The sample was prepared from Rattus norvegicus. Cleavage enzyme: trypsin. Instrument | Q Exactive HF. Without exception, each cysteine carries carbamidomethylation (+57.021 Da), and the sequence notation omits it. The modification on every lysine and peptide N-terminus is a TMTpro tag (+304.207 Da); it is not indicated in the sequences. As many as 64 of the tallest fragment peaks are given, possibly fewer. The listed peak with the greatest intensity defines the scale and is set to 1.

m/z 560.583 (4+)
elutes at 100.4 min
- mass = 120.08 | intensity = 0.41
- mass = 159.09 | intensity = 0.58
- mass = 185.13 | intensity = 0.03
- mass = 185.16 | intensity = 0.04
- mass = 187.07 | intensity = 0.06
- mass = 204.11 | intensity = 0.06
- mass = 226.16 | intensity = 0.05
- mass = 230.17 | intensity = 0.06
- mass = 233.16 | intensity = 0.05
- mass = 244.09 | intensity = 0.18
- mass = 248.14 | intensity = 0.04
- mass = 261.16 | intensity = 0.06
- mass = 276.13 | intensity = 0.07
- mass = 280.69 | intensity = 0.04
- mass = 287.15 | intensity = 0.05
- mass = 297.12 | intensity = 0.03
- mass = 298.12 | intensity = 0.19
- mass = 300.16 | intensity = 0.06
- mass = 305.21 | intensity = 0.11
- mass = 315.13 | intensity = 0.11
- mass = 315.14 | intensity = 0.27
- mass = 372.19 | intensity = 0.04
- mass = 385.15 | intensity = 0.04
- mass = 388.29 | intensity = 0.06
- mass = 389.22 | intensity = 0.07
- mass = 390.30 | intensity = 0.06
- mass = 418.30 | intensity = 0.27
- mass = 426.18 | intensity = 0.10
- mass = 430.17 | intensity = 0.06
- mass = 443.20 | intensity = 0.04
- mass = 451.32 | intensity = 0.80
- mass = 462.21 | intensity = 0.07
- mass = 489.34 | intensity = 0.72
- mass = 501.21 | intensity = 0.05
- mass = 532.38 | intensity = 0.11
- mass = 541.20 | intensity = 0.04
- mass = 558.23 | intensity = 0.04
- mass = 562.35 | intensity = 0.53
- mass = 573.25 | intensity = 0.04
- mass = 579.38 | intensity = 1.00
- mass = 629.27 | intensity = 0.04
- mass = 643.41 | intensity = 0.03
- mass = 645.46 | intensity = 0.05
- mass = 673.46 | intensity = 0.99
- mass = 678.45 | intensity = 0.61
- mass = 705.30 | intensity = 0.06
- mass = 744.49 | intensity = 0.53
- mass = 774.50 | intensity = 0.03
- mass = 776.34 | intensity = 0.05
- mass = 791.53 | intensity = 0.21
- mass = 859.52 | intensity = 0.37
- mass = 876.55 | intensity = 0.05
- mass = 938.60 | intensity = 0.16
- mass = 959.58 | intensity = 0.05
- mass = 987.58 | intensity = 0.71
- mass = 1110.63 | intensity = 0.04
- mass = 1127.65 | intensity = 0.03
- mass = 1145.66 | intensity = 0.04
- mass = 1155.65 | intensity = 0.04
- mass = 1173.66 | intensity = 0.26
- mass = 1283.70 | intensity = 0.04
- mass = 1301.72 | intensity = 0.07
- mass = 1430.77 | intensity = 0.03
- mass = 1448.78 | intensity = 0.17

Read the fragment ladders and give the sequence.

Precursor m/z 560.583 at 4+ works out to 2238.303 Da neutral mass.

From the C-terminus, the y series, with water plus one proton (19.018) as its origin:
y1 451.32: +432.30 = K(+304.21)
y2 579.38: +128.06 = Q
y3 678.45: +99.07 = V
y4 791.53: +113.08 = L/I
y5 938.60: +147.07 = F
From: last y ion; to: whole peptide (MH+); difference: 1300.71 = unidentified residues

In the b series, reading runs from the N-terminus and begins at a proton (1.007):
b1 418.30: +417.29 = L/I with the terminal +304.21
b2 489.34: +71.04 = A
b4 673.46: +184.12 = a gap that fits A + L/I (order open)
b5 744.49: +71.03 = A
b6 859.52: +115.03 = D
b7 987.58: +128.06 = Q
b8 1173.66: +186.08 = W
b9 1301.72: +128.06 = Q
b10 1448.78: +147.06 = F

These steps get as far as LA<184.12>ADQWQFLVQK, leaving the gaps open. L = Leu or Ile.

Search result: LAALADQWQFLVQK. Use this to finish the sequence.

Gap 184.12 -> AL (184.121)
Calculated mass 2238.302 Da; observed 2238.303 Da.

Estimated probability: 99%
Peak assignments: 579.38 = y2 | 673.46 = b4 | 451.32 = y1 | 489.34 = b2 | 987.58 = b7 | 678.45 = y3 | 159.09 = immonium W | 744.49 = b5 | 562.35 = y2-NH3 | 120.08 = immonium F | 859.52 = b6 | 315.14 = int(QW) | 418.30 = b1 | 1173.66 = b8 | 791.53 = y4 | 244.09 = int(DQ) | 1448.78 = b10 | 938.60 = y5 | 305.21 = whole tag | 315.13 = int(ADQ) | 532.38 = a3 | 389.22 = int(QFL) | 462.21 = int(WQF) | 276.13 = int(QF) | 1301.72 = b9 | 187.07 = int(AD) | 390.30 = a1 | 261.16 = int(FL) | 300.16 = int(LAD) | 430.17 = int(DQW) | 501.21 = int(ADQW) | 645.46 = a4 | 287.15 = int(QW-CO) | 226.16 = y1++ | 233.16 = int(FL-CO) | 959.58 = a7 | 443.20 = int(QWQ) | 1283.70 = b9-H2O | 248.14 = int(QF-CO) | 558.23 = int(DQWQ) | 1155.65 = b8-H2O | 1145.66 = a8 | 1430.77 = b10-H2O | 185.13 = int(AL) | 774.50 = y4-NH3